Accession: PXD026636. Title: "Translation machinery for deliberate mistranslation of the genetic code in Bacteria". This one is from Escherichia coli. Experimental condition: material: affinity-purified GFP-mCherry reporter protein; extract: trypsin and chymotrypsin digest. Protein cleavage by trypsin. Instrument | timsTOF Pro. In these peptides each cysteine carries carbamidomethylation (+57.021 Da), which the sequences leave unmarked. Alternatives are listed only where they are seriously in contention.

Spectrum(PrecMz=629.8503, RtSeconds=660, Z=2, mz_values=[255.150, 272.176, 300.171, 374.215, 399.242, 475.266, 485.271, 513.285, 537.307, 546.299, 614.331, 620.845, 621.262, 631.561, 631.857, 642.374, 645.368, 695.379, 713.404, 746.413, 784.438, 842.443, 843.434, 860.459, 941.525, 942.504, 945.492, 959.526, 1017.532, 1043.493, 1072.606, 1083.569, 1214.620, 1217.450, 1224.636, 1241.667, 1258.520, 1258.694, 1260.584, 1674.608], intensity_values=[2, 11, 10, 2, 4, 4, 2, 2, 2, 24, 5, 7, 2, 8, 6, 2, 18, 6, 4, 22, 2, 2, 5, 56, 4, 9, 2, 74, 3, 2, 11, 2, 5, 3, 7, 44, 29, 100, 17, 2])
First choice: WLVNTVATQAR
Assignment confidence: 99%
Modifications: none
Monoisotopic mass: 1257.6830 Da
Precursor mass error: +2.4 ppm
Matched intensity: 73%
Bonds covered: 8 of 10
Protein match: Protease HtpX (htpX, P65813)
Protein positions: 77-87
Measured neutral mass: 1257.686 Da
Order not fixed by the main ion series: Q9-R11
Marked peaks: {"272.176": "a2", "300.171": "b2", "374.215": "y3", "399.242": "b3", "475.266": "y4", "513.285": "b4", "546.299": "y5", "614.331": "b5", "620.845": "parent-H2O(2+)", "645.368": "y6", "695.379": "b6-H2O", "713.404": "b6", "746.413": "y7", "784.438": "b7", "842.443": "y8-H2O", "843.434": "y8-NH3", "860.459": "y8", "941.525": "y9-H2O", "942.504": "y9-NH3", "959.526": "y9", "1072.606": "y10", "1258.694": "parent"}